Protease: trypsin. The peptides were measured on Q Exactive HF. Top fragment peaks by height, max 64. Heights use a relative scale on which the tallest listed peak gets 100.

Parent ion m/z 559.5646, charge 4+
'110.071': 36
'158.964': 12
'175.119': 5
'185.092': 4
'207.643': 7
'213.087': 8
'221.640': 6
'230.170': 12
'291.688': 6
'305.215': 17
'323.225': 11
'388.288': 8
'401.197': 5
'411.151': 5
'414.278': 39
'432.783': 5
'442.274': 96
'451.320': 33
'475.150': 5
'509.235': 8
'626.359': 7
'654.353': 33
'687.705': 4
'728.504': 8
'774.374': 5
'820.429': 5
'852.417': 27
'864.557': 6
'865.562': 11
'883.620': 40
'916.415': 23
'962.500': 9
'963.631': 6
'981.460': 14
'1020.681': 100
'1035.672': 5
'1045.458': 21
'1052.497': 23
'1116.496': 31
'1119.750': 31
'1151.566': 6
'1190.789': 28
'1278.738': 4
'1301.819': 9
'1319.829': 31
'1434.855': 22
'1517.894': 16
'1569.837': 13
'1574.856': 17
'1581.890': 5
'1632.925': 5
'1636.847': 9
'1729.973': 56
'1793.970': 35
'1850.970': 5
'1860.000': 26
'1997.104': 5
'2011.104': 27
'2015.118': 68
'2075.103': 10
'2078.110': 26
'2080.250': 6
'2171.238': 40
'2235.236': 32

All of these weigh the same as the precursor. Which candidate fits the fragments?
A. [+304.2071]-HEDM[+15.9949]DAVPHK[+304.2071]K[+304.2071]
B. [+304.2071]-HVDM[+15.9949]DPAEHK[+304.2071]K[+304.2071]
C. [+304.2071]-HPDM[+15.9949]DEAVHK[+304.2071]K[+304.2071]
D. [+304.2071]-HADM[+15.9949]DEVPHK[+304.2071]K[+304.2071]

[+304.2071]-HPDM[+15.9949]DEAVHK[+304.2071]K[+304.2071], listed as C. The matched b and y ions number 6 for A, 6 for B, 16 for C and 6 for D.

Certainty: 99%
Explained peaks:
451.320 → y1 +K[+304.2071]
883.620 → y2 +K[+304.2071]
1020.681 → y3 +H
1119.750 → y4 +V
1190.789 → y5 +A
1319.829 → y6 +E
1434.855 → y7 +D
1581.890 → y8 +M[+15.9949]
1793.970 → y10 +PD
442.274 → b1 +[+304.2071]-H
221.640 → b1^2+
654.353 → b3 +PD
401.197 → b4^2+ +M[+15.9949]
916.415 → b5 +D
1045.458 → b6 +E
1116.496 → b7 +A
1301.819 → y6-18
1517.894 → y8-64
1632.925 → y9-64
1729.973 → y10-64
852.417 → b5-64
981.460 → b6-64
1052.497 → b7-64
1151.566 → b8-64
414.278 → a1
626.359 → a3
2235.236 → precursor
185.092 → internal PD-28
213.087 → internal PD
475.150 → internal PDM[+15.9949]D
110.071 → imm. H
305.215 → tag ion